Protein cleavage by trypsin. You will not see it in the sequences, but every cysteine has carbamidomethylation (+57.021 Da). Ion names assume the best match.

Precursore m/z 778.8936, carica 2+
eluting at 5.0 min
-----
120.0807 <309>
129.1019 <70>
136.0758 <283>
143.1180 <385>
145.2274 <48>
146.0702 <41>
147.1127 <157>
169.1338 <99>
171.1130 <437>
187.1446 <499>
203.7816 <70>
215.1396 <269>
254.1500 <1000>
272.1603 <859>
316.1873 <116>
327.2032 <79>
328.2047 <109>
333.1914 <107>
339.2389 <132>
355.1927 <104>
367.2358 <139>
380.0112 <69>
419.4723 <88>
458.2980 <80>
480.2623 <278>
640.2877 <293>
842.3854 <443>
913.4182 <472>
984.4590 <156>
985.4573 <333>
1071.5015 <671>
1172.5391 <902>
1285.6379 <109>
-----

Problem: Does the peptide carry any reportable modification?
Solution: No.

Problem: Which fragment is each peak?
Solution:
- y1 +K, 147.1127
- y2 +W, 333.1914
- y3 +F, 480.2623
- y4 +C, 640.2877
- y6 +TT, 842.3854
- y7 +A, 913.4182
- y8 +A, 984.4590
- y9 +S, 1071.5015
- y10 +T, 1172.5391
- y11 +I, 1285.6379
- b2 +GI, 171.1130
- b3 +T, 272.1603
- y1-H2O, 129.1019
- b3-H2O, 254.1500
- b4-H2O, 367.2358
- a2, 143.1180
- internal IT-CO, 187.1446
- internal IT, 215.1396
- internal TIT, 316.1873
- imm(F), 120.0807

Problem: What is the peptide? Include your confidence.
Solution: GITITSAATTCFWK
ID confidence: 99%

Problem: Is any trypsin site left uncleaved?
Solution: Missed cleavages: none.

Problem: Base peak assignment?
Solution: It is b3-H2O at m/z 254.1500: the first 3 residues (GIT), charge 1+ after loss of water.

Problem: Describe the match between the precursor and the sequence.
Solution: Using the theoretical m/z of 778.8925, one obtains an error of +1.4 ppm.